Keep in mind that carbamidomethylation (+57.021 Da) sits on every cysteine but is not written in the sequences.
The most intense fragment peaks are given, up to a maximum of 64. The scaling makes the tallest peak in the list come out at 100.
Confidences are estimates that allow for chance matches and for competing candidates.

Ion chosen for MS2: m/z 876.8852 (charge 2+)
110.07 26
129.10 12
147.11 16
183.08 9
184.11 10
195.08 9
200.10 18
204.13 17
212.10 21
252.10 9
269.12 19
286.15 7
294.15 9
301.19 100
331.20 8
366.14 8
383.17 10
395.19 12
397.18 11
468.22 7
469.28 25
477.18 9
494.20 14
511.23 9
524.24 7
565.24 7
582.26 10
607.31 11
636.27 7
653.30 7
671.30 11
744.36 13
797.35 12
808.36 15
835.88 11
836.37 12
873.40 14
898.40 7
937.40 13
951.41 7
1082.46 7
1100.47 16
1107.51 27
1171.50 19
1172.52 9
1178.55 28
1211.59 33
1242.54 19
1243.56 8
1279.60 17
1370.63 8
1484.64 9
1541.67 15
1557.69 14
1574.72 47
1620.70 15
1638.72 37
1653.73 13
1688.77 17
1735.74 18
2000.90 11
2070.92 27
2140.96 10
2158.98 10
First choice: NPGNQAAYEHFETM[+15.9949]K - 99%
Formula: C75H109N21O26S; Calculated mass: 1751.7573 Da; Share of listed intensity explained: 57%; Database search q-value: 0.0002; Precursor neutral mass: 1751.756 Da; Residues the ladder does not order: none
Assignments:
110.07 26 H immonium
129.10 12 y_1-H2O
147.11 16 y_1
183.08 9 none
184.11 10 a_2
195.08 9 b_2-NH3
200.10 18 none
204.13 17 none
212.10 21 b_2
252.10 9 b_3-NH3
269.12 19 b_3
286.15 7 none
294.15 9 y_2
301.19 100 none
331.20 8 y_3-CH4SO
366.14 8 b_4-NH3
383.17 10 b_4
395.19 12 y_3
397.18 11 internal PGNQ
468.22 7 internal PGNQA
469.28 25 none
477.18 9 none
494.20 14 b_5-NH3
511.23 9 b_5
524.24 7 y_4
565.24 7 b_6-NH3
582.26 10 b_6
607.31 11 y_5-CH4SO
636.27 7 b_7-NH3
653.30 7 b_7
671.30 11 y_5
744.36 13 y_6-CH4SO
797.35 12 none
808.36 15 y_6
835.88 11 none
836.37 12 none
873.40 14 y_7-CH4SO
898.40 7 none
937.40 13 y_7
951.41 7 none
1082.46 7 b_10
1100.47 16 y_8
1107.51 27 y_9-CH4SO
1171.50 19 y_9
1172.52 9 none
1178.55 28 y_10-CH4SO
1211.59 33 none
1242.54 19 y_10
1243.56 8 none
1279.60 17 none
1370.63 8 none
1484.64 9 y_12
1541.67 15 y_13
1557.69 14 none
1574.72 47 y_14-CH4SO
1620.70 15 y_14-H2O
1638.72 37 y_14
1653.73 13 none
1688.77 17 none
1735.74 18 none
2000.90 11 none
2070.92 27 none
2140.96 10 none
2158.98 10 none
Further peaks fit a co-eluting peptide: AQASGSAHSTPNLGHPEDSGVSAPAPGK/3 at m/z 876.42, with b_2 200.10; y_2 204.13; y_3 301.19; y_5 469.28; b_9 797.35; y_13 1211.59; b_14 1279.60; b_21 2000.90

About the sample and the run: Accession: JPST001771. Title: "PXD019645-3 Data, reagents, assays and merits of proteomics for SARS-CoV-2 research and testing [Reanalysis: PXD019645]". Conditions of this sample: material: cells. Enzyme used for proteolysis: trypsin. The instrument used was Orbitrap Fusion Lumos.